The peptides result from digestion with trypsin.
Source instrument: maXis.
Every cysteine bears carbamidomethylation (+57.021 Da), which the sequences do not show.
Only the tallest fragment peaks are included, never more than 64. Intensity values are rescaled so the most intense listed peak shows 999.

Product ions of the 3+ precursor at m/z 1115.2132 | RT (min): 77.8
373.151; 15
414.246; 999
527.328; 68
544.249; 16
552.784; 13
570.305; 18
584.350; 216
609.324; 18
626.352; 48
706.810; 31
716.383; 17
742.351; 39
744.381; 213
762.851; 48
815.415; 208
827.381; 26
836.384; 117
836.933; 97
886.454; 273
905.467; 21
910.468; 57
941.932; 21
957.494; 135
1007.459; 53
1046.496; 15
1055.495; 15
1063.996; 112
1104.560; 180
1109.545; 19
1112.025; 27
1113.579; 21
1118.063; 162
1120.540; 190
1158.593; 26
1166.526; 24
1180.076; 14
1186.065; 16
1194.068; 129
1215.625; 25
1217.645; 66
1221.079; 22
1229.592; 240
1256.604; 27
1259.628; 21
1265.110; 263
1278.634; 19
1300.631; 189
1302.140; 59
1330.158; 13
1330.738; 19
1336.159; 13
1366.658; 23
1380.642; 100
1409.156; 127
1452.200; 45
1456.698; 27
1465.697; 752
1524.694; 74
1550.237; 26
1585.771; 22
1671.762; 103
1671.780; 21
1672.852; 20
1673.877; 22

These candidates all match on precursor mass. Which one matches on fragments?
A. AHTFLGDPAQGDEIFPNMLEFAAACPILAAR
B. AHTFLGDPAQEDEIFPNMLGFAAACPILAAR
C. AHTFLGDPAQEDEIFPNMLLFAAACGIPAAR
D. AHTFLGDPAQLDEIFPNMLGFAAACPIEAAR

Select C (AHTFLGDPAQEDEIFPNMLLFAAACGIPAAR). The number of matched b and y ions is 2 for A, 15 for B, 32 for C and 2 for D.

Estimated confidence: 0.99
What each peak is: y4 414.25, b27^2 1465.70, y9 886.45, b23^2 1265.11, b22^2 1229.59, y6 584.35, y7 744.38, y8 815.42, b20^2 1120.54, b24^2 1300.63, y11 1104.56, y10 957.49, b21^2 1194.07, b26^2 1409.16, b15^2 836.38, b19^2 1064.00, b15 1671.76, b25^2 1380.64, y16^2 836.93, b14 1524.69, y5 527.33, y12 1217.65, y17^2 910.47, b18^2 1007.46, b14^2 762.85, b7 742.35, b23-NH3^2 1256.60, b20-NH3^2 1112.03, b27-H2O^2 1456.70, b15-H2O^2 827.38, b22-NH3^2 1221.08, b17^2 941.93, y16 1672.85, parent-NH3^3 1109.55, y13 1330.74, y12^2 609.32, b5 570.31, int PNMLLF 716.38, y11^2 552.78